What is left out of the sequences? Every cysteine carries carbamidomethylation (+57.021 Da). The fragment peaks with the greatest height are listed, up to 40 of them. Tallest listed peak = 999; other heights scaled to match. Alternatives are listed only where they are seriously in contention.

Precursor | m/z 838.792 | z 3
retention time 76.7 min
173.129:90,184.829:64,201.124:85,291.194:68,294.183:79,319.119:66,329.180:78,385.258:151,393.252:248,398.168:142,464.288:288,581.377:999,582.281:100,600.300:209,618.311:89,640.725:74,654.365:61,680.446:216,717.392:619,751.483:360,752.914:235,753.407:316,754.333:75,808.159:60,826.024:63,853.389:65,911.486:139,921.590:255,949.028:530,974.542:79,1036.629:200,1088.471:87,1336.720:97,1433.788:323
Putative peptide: SLQTTSPPVVAPGNEN[+0.9840]GLAVPVPLR
Chance of being right: 0.98
Modified residues: deamidation on N16
Calculated mass: 2513.3490 Da
Source protein: Serine/threonine-protein kinase 10 (STK10, O94804)
Position in protein: 387-411
Taxon: Homo sapiens
Matched peaks: 385.258 [y3]; 581.377 [y5]; 291.194 [y5^2+]; 680.446 [y6]; 751.483 [y7]; 921.590 [y9]; 1036.629 [y10]; 1336.720 [y13]; 1433.788 [y14]; 717.392 [y14^2+]; 752.914 [y15^2+]; 949.028 [y19^2+]; 201.124 [b2]; 329.180 [b3]; 618.311 [b6]; 911.486 [b9]; 600.300 [b6-18]; 173.129 [a2]; 294.183 [internal-PPV]; 393.252 [internal-PPVV]; 398.168 [internal-PGNE]; 464.288 [internal-PPVVA]

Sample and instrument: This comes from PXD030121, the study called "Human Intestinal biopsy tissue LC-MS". The sample was obtained from Homo sapiens. Biopsy ground in liquid nitrogen, TCA/acetone precipitation, urea solubilisation, reduction/alkylation, trypsin digestion; EASY-nLC 1200 nanoflow LC, Orbitrap Exploris 480, label-free. Recorded for this sample: material: colon biopsy tissue; clinical group: severe ulcerative colitis; treatment: none (no infliximab history). Proteins were digested with trypsin. Fragmentation was carried out by HCD, with Orbitrap Exploris 480 as the instrument.